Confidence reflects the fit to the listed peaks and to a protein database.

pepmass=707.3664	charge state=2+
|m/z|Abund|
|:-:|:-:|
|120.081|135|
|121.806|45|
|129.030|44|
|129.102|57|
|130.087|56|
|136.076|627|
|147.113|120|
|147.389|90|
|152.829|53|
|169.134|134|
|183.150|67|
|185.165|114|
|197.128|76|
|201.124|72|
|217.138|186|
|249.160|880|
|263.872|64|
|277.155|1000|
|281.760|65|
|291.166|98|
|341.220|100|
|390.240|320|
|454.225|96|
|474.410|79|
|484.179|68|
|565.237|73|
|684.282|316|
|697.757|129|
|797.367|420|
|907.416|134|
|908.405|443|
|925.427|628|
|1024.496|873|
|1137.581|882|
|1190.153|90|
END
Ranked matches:
1) YLLVQLDDYSGK (0.99)
Mods: none
Chemical formula: C65H100N14O21
Monoisotopic mass: 1412.7187 Da
Bond coverage: 8 of 11
Annotation: 277.155 b2; 1137.581 y10; 249.160 a2; 1024.496 y9; 925.427 y8; 136.076 immonium Y; 908.405 y8-NH3; 797.367 y7; 390.240 b3; 684.282 y6; 907.416 y8-H2O; 147.113 y1; 341.220 internal-LVQ; 291.166 y3; 454.225 y4; 129.102 y1-H2O; 130.087 y1-NH3

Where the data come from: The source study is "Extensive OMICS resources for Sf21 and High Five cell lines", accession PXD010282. The study's record names Spodoptera frugiperda and Trichoplusia ni. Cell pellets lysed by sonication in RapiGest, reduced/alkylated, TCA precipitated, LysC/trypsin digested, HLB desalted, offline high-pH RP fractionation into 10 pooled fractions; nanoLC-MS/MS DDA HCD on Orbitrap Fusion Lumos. Recorded for this sample: strain: High Five; material: cells; extract: tryptic peptides, high pH reversed-phase prefractionated; method: MaxQuant Andromeda peak list, HCD FTMS. enzyme=trypsin. Note that fragments of known charge are reported as if singly charged.